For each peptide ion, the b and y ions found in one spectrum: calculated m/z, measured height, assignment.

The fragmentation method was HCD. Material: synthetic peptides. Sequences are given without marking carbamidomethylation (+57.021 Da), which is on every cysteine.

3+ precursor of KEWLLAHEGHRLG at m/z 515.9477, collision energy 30
189.12 <0.01> (y2)
258.14 <0.07> (b2)
270.16 <0.02> (y5^2)
334.68 <0.03> (y6^2)
345.22 <0.06> (y3)
403.21 <0.42> (y7^2)
438.73 <0.19> (y8^2)
439.75 <0.16> (b7^2)
444.22 <0.04> (b3)
482.28 <0.09> (y4)
495.27 <0.26> (y9^2)
504.27 <0.25> (b8^2)
532.78 <0.03> (b9^2)
539.30 <0.52> (y5)
551.81 <0.29> (y10^2)
557.31 <0.07> (b4)
644.85 <1.00> (y11^2)
668.35 <0.52> (y6)
709.37 <0.89> (y12^2)
741.43 <0.19> (b6)
805.41 <0.27> (y7)
876.44 <0.19> (y8)
989.53 <0.11> (y9)
1102.61 <0.04> (y10)

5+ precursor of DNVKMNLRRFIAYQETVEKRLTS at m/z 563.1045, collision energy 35
106.05 <1.00> (y1)
207.10 <0.08> (y2)
230.08 <0.45> (b2)
302.69 <0.10> (y5^2)
367.21 <0.09> (y6^2)
416.75 <0.11> (y7^2)
463.26 <0.09> (b11^3)
467.27 <0.23> (y8^2)
476.28 <0.26> (y4)
486.26 <0.04> (b8^2)
486.94 <0.05> (b12^3)
541.29 <0.23> (b13^3)
562.30 <0.13> (y14^3)
564.31 <0.20> (b9^2)
583.98 <0.22> (b14^3)
604.38 <0.31> (y5)
626.99 <0.26> (b15^3)
637.84 <0.11> (b10^2)
660.68 <0.07> (b16^3)
694.39 <0.12> (b11^2)
712.87 <0.08> (y12^2)
729.90 <0.10> (b12^2)
733.42 <0.57> (y6)
811.44 <0.09> (b13^2)
832.49 <0.14> (y7)
875.46 <0.06> (b14^2)
933.54 <0.05> (y8)
939.99 <0.07> (b15^2)
990.51 <0.09> (b16^2)

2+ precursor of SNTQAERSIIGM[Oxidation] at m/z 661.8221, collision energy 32
166.05 <0.68> (y1)
202.08 <0.25> (b2)
223.07 <1.00> (y2)
303.13 <0.08> (b3)
336.16 <0.20> (y3)
692.38 <0.06> (y6)
787.37 <0.06> (b7)
821.42 <0.17> (y7)
874.40 <0.19> (b8)
892.46 <0.38> (y8)
987.49 <0.31> (b9)
1020.51 <0.17> (y9)
1100.57 <0.45> (b10)
1121.56 <0.07> (y10)
1157.59 <0.12> (b11)

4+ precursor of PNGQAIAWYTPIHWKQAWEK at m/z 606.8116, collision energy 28
147.11 <0.08> (y1)
212.10 <0.05> (b2)
269.12 <0.05> (b3)
276.16 <0.03> (y2)
397.18 <0.19> (b4)
441.57 <0.07> (y10^3)
462.23 <0.03> (y3)
468.22 <0.77> (b5)
475.25 <0.06> (y11^3)
529.61 <0.03> (y12^3)
533.27 <0.03> (y4)
556.79 <0.11> (y8^2)
581.30 <0.42> (b6)
588.64 <0.11> (b15^3)
591.64 <0.11> (y13^3)
613.33 <0.04> (y9^2)
615.31 <0.03> (y14^3)
652.34 <0.57> (b7)
661.33 <0.09> (y5)
661.85 <0.80> (y10^2)
712.38 <0.85> (y11^2)
789.43 <0.08> (y6)
793.91 <1.00> (y12^2)
838.42 <0.13> (b8)
886.95 <0.52> (y13^2)
922.47 <0.62> (y14^2)
975.50 <0.09> (y7)
1112.56 <0.05> (y8)
1322.70 <0.06> (y10)

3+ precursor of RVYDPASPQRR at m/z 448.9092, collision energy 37
166.11 <0.01> (y2^2)
175.12 <0.18> (y1)
256.18 <0.03> (b2)
267.64 <0.01> (b4^2)
278.67 <0.07> (y4^2)
316.16 <0.02> (b5^2)
322.19 <0.05> (y5^2)
357.70 <0.03> (y6^2)
395.20 <0.01> (b7^2)
406.23 <1.00> (y7^2)
419.24 <0.07> (b3)
459.28 <0.01> (y3)
534.27 <0.94> (b4)
545.28 <0.02> (y9^2)
556.33 <0.05> (y4)
594.81 <0.04> (y10^2)
631.32 <0.03> (b5)
643.36 <0.04> (y5)
702.36 <0.04> (b6)
714.40 <0.04> (y6)
789.39 <0.02> (b7)
811.45 <0.01> (y7)

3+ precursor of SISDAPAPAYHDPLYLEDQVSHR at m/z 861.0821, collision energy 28
175.12 <0.08> (y1)
201.12 <0.25> (b2)
288.16 <0.05> (b3)
312.18 <0.02> (y2)
399.21 <0.05> (y3)
403.18 <0.09> (b4)
474.22 <0.07> (b5)
498.28 <0.04> (y4)
626.34 <0.14> (y5)
678.85 <0.05> (y11^2)
741.36 <0.09> (y6)
804.89 <0.10> (y13^2)
870.41 <0.12> (y7)
886.42 <0.05> (y14^2)
921.94 <0.02> (y15^2)
970.47 <0.61> (y16^2)
983.49 <0.12> (y8)
1005.99 <0.14> (y17^2)
1054.51 <1.00> (y18^2)
1090.03 <0.22> (y19^2)
1146.55 <0.08> (y9)
1147.55 <0.11> (y20^2)
1191.06 <0.48> (y21^2)
1356.69 <0.38> (y11)
1471.72 <0.10> (y12)
1608.78 <0.06> (y13)
1771.84 <0.02> (y14)

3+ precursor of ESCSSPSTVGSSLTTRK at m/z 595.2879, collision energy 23
147.11 <0.01> (y1)
217.08 <0.03> (b2)
377.11 <0.01> (b3)
425.24 <0.02> (y8^2)
474.78 <0.01> (y9^2)
505.31 <0.01> (y4)
525.30 <0.01> (y10^2)
551.18 <0.01> (b5)
568.82 <0.03> (y11^2)
617.34 <1.00> (y12^2)
660.86 <0.46> (y13^2)
704.38 <0.71> (y14^2)
784.39 <0.23> (y15^2)
827.91 <0.03> (y16^2)
849.48 <0.01> (y8)

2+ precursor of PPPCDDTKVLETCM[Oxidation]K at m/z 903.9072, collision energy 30
195.11 <0.05> (b2)
454.18 <0.04> (y3)
555.23 <0.11> (y4)
567.22 <0.04> (b5)
682.25 <0.12> (b6)
684.27 <0.03> (y5)
757.34 <0.04> (b13^2)
797.35 <0.06> (y6)
806.85 <0.24> (y13^2)
855.38 <1.00> (y14^2)
1252.59 <0.05> (b11)
1612.70 <0.11> (y13)

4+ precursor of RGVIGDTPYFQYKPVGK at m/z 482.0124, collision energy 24
147.11 <0.01> (y1)
200.63 <0.01> (y4^2)
204.13 <0.02> (y2)
213.64 <0.01> (b4^2)
214.13 <0.01> (b2)
242.16 <0.01> (b5^2)
264.68 <0.01> (y5^2)
299.67 <0.01> (b6^2)
313.20 <0.24> (b3)
346.21 <0.01> (y6^2)
350.19 <0.08> (b7^2)
400.26 <0.06> (y4)
409.56 <0.42> (y10^3)
426.28 <0.17> (b4)
443.24 <0.08> (y11^3)
480.25 <0.01> (b9^2)
483.30 <0.11> (b5)
483.77 <0.08> (y8^2)
528.35 <0.01> (y5)
538.28 <0.01> (y14^3)
565.31 <0.15> (y9^2)
571.31 <0.01> (y15^3)
590.31 <0.02> (y16^3)
593.65 <0.01> (b16^3)
598.33 <0.45> (b6)
613.83 <1.00> (y10^2)
664.36 <0.08> (y11^2)
691.41 <0.03> (y6)
699.38 <0.13> (b7)
721.87 <0.03> (y12^2)
750.38 <0.07> (y13^2)
763.39 <0.01> (b13^2)
819.47 <0.02> (y7)
966.54 <0.03> (y8)
1129.60 <0.01> (y9)